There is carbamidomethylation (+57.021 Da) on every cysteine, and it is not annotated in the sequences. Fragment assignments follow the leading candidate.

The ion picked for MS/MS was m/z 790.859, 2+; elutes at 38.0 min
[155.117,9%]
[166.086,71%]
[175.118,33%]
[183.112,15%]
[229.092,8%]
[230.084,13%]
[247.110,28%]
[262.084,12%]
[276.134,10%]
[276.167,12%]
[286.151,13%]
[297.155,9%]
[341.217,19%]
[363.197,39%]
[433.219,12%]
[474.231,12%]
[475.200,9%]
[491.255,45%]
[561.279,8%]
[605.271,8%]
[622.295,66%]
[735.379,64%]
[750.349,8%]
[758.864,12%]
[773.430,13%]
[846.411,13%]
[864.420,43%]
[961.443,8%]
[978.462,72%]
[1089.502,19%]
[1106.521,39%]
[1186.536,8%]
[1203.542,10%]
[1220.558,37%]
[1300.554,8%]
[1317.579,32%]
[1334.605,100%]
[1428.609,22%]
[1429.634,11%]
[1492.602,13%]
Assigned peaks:
y1: 175.118
y2: 276.167
y3: 363.197
y4: 491.255
y5: 622.295
y6: 735.379
y7: 864.420
y8: 978.462
y9: 1106.521
y10: 1220.558
y11: 1334.605
b2: 247.110
b4: 475.200
y4-NH3: 474.231
y5-NH3: 605.271
y7-H2O: 846.411
y8-NH3: 961.443
y9-NH3: 1089.502
y10-NH3: 1203.542
y11-NH3: 1317.579
b2-CH4SO: 183.112
b3-CH4SO: 297.155
prec-CH4SO^2+: 758.864
int NN: 229.092
int M[Oxidation]N: 262.084
Top hit: VM[Oxidation]NNQNELMQSTR
P(correct): 99%
Calculated monoisotopic mass: 1579.7083 Da
Explained intensity: 76%
Bonds covered: 11 of 12
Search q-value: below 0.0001
From protein: LMAN1 (MEDL_54043, A0A8S3U7N4)
Neutral mass: 1579.703 Da
Residues whose order the peaks leave open: V1-M2

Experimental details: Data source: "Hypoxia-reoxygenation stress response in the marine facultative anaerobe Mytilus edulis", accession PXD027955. Sample organism: Mytilus edulis. The study tests how isolated mitochondria of the blue mussel respond to acute hypoxia-reoxygenation stress (10 min anoxia then 15 min reoxygenation) compared with normoxic controls. Enriched mitochondrial phosphoproteins were analysed by label-free LC-MS/MS in five biological replicates per condition. Experimental condition: material: digestive gland mitochondria; extract: phosphoprotein enrichment; treatment: hypoxia-reoxygenation (10 min anoxia, 15 min reoxygenation). Proteins were proteolysed with trypsin. Instrument | Q Exactive.